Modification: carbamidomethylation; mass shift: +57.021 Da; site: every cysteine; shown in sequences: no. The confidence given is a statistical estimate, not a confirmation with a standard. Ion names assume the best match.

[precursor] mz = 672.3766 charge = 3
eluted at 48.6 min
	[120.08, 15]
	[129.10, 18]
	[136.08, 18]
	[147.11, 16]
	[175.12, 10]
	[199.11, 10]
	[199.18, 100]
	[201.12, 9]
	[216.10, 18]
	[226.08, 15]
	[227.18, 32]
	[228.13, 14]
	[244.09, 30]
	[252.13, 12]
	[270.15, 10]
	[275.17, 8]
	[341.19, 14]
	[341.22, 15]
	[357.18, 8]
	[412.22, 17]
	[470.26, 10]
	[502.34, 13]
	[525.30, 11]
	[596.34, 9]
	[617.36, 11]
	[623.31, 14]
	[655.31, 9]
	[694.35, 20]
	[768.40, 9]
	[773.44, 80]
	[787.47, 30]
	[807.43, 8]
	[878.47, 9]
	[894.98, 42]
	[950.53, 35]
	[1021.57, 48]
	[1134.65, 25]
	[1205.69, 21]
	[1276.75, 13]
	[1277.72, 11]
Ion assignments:
199.18  a2
773.44  y16++
1021.57  y10
894.98  y18++
950.53  y9
227.18  b2
787.47  y8
244.09  internal NE
1134.65  y11
1205.69  y12
136.08  imm. Y
216.10  internal NE-CO
412.22  internal PTAAA
226.08  internal NE-H2O
341.22  b3
228.13  y3-H2O
502.34  y5
1276.75  y13
252.13  internal PTA-H2O
617.36  y6
525.30  internal PTAAAI
270.15  internal PTA
199.11  internal PT
470.26  b4
357.18  internal INE
Best hit: IINEPTAAAIAYGLDKKVGA
Probability: 99%
Theoretical neutral mass: 2014.1099 Da
Error: -1.0 ppm
Backbone bonds with an ion: 11 of 19
From protein: Heat shock cognate 71 kDa protein (HSPA8, P11142)
Species: Homo sapiens
Observed mass: 2014.108 Da

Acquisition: The biological source of the sample is Homo sapiens. Fragmented by HCD.